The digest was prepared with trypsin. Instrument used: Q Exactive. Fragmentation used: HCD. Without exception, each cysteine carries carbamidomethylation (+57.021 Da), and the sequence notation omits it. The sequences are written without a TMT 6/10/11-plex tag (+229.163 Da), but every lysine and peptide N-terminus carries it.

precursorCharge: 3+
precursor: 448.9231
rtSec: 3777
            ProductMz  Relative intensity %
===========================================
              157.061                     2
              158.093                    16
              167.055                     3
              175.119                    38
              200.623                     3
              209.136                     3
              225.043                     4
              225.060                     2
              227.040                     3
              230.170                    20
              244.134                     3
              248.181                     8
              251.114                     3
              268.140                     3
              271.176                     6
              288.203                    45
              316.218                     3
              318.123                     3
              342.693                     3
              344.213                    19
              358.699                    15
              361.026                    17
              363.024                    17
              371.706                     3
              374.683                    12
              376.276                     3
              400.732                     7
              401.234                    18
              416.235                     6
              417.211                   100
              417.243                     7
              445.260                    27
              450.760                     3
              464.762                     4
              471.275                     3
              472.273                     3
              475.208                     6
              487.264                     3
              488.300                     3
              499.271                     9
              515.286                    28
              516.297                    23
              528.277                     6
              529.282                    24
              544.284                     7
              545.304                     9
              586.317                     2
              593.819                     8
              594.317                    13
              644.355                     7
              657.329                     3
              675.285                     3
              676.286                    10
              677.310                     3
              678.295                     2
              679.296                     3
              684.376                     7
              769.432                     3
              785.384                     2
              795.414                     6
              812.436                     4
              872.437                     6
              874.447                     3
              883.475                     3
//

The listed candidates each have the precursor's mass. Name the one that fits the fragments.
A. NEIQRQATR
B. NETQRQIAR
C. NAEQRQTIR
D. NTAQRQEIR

D, namely NTAQRQEIR. In terms of matched b and y ions, the counts are 2 for A, 2 for B, 6 for C and 11 for D.

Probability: 99%
Matched peaks: {"158.093": "y(1)-NH3", "175.119": "y(1)", "230.170": "cleaved tag", "271.176": "y(2)-NH3", "288.203": "y(2)", "316.218": "a(1)", "342.693": "y(5)-NH3++", "344.213": "b(1)", "400.732": "b(5)++", "417.243": "y(3)", "445.260": "b(2)", "464.762": "b(6)++", "488.300": "a(3)", "499.271": "b(3)-NH3", "516.297": "b(3)", "528.277": "y(4)-NH3", "529.282": "b(7)++", "545.304": "y(4)", "644.355": "b(4)", "684.376": "y(5)-NH3", "812.436": "y(6)-NH3", "883.475": "y(7)-NH3"}